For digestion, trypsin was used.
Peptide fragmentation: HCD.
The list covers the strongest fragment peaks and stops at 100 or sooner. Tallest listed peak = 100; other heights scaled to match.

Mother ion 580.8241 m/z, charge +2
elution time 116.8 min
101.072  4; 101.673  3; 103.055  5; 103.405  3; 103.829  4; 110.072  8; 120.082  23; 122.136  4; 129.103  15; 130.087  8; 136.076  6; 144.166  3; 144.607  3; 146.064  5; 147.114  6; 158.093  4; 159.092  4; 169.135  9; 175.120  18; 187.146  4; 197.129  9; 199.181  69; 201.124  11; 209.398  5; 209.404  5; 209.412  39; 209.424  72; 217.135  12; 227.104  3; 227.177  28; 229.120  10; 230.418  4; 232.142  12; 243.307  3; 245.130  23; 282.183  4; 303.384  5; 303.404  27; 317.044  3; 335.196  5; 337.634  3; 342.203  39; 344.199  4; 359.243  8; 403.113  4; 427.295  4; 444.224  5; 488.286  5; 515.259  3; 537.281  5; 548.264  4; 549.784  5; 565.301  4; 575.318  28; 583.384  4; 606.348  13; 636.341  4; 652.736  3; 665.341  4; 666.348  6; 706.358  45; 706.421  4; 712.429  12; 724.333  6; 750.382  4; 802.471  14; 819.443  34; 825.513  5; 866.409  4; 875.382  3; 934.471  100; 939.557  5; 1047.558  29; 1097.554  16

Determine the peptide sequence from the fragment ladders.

From precursor m/z 580.8241 and charge 2+, the neutral mass comes to 1159.634 Da.

Take water plus a proton (19.018) as the start and read the y series from the C-terminus:
y1 175.120: +156.102 = R
y3 359.243: +184.123 = a gap, perhaps A + L/I
y4 488.286: +129.043 = E
y5 575.318: +87.032 = S
y6 706.358: +131.040 = M
y7 819.443: +113.085 = L/I
y8 934.471: +115.028 = D
y9 1047.558: +113.087 = L/I
Last y ion to MH+: 113.08 = L/I

b series read N-terminus first; origin at a proton (1.007):
b2 227.177: +226.170 = perhaps L/I + L/I
b3 342.203: +115.026 = D

Putting the steps together: LLDLMSE(184.123 Da)R. This is not a full sequence. Leu and Ile weigh the same, so both are written L.

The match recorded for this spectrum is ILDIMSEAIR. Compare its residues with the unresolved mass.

184.123: AI, 184.121 by calculation
The peptide's calculated mass is 1159.627 Da.

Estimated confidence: very strong
Ion assignments: y1-17 at 158.093; y1 at 175.120; a2 at 199.181; int(LD-28) at 201.124; b2 at 227.177; int(LD) at 229.120; b3 at 342.203; y3 at 359.243; y4 at 488.286; y5 at 575.318; y6 at 706.358; y7 at 819.443; y8 at 934.471; y9 at 1047.558